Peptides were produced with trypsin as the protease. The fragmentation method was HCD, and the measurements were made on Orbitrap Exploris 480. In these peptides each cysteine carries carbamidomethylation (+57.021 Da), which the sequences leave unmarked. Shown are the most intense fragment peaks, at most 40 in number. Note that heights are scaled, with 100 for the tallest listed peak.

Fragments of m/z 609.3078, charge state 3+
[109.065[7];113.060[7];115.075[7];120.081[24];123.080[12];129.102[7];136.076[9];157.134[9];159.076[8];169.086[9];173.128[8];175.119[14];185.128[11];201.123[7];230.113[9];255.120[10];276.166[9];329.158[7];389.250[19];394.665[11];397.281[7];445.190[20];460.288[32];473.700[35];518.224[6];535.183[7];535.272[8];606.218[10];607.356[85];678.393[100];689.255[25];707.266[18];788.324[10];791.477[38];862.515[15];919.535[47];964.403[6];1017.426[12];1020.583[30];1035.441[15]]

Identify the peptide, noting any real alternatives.
1. SDM[Oxidation]GGAATVTGALAFAITR (99%)

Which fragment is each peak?
- y1, 175.119
- y2, 276.166
- y3, 389.250
- y4, 460.288
- y5, 607.356
- y6, 678.393
- y7, 791.477
- y8, 862.515
- y9, 919.535
- y10, 1020.583
- b6, 535.183
- b7, 606.218
- b8, 707.266
- b11, 964.403
- b12, 1035.441
- b8-H2O, 689.255
- b9-H2O, 788.324
- b12-H2O, 1017.426
- int. AL-CO, 157.134
- int. TG, 159.076
- int. TV-CO, 173.128
- int. AL, 185.128
- int. TV, 201.123
- int. TGA, 230.113
- F immonium, 120.081

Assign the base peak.
The ion y6 accounts for m/z 678.393: the last 6 residues (AFAITR), charge 1+.